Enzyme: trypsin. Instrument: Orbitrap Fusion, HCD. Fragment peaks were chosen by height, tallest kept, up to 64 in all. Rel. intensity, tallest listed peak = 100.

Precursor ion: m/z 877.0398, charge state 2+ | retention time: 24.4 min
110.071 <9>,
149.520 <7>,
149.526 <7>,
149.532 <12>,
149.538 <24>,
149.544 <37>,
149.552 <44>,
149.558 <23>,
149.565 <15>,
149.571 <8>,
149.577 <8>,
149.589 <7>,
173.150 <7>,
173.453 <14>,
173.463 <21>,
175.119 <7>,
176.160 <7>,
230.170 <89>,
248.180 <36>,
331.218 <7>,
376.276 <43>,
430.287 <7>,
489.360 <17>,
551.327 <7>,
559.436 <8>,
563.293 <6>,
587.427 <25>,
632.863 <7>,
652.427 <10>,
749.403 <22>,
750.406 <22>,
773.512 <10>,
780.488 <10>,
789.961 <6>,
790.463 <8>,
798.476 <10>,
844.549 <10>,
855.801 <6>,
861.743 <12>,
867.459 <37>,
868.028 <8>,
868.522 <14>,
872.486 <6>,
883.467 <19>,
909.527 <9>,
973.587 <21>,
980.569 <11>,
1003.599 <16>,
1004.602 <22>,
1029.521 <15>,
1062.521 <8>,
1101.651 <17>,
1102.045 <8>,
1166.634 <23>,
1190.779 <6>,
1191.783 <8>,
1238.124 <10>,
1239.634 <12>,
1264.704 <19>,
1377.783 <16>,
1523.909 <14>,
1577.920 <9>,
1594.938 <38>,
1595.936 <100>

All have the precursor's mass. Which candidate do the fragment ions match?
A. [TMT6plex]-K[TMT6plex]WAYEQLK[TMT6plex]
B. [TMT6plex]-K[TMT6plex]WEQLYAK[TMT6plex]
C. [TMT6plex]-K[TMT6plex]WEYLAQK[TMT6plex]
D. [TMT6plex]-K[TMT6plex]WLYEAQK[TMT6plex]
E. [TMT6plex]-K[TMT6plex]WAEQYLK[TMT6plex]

[TMT6plex]-K[TMT6plex]WAEQYLK[TMT6plex], option E.

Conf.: 90%
Fragment annotation: y1 376.276, y2 489.360, y3 652.427, y4 780.488, y5 909.527, y6 980.569, y7 1166.634, b1 587.427, b2 773.512, b3 844.549, b4 973.587, b5 1101.651, b5^2+ 551.327, b6 1264.704, b6^2+ 632.863, b7 1377.783, a1 559.436, p-18^2+ 868.028, p-17^2+ 868.522, whole tag 230.170